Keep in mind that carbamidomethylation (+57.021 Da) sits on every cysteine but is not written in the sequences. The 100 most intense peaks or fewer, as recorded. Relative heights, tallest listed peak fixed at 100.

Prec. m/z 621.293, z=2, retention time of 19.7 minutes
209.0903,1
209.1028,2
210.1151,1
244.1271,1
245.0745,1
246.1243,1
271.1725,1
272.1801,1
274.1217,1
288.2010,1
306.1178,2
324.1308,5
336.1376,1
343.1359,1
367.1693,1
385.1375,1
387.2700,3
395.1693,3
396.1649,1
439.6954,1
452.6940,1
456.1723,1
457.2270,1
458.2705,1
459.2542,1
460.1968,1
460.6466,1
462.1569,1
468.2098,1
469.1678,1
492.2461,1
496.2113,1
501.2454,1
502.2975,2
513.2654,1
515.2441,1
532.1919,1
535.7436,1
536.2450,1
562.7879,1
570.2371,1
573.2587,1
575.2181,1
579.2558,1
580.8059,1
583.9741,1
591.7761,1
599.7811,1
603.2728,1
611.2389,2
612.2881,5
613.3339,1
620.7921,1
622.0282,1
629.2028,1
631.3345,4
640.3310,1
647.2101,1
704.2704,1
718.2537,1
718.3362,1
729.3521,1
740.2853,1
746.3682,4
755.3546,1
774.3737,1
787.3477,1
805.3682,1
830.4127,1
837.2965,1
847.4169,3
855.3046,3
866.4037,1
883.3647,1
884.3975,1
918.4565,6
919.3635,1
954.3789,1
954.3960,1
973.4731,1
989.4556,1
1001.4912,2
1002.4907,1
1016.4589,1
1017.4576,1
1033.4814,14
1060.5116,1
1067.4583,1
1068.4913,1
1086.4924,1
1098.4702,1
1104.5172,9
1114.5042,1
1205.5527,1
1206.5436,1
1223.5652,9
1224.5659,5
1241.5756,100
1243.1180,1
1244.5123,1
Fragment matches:
1241.5756 → prec
1033.4814 → y9
1104.5172 → y10
918.4565 → y8
324.1308 → b3
612.2881 → prec-H2O 2+
631.3345 → y5
746.3682 → y6
847.4169 → y7
855.3046 → b8
395.1693 → b4
387.2700 → y3
611.2389 → b6
502.2975 → y4
209.1028 → b2
306.1178 → b3-H2O
954.3789 → b9
496.2113 → b5
1086.4924 → y10-H2O
740.2853 → b7
1017.4576 → y9-NH3 isotope
1016.4589 → y9-NH3
837.2965 → b8-H2O
367.1693 → a4
271.1725 → y2-NH3
729.3521 → y6-NH3
613.3339 → y5-H2O
1067.4583 → b10
288.2010 → y2
457.2270 → internal-EDVL
Peptide call: HADATDEDVLR
P(correct): 0.99
Close rivals: none in contention
Calculated monoisotopic mass: 1240.5684 Da
Explained intensity: 80%
Cleavages seen: 10 of 10
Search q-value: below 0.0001

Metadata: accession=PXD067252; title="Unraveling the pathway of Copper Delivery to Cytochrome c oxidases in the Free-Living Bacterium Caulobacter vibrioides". Sample source (organism): Caulobacter vibrioides NA1000. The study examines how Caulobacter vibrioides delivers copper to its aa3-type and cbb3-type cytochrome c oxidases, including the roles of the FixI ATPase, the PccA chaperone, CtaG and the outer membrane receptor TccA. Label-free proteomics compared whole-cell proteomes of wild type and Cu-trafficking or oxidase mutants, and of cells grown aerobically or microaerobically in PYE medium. Conditions of this sample: strain: NA1000; material: whole cells. Digestion: trypsin. Recorded on timsTOF Pro.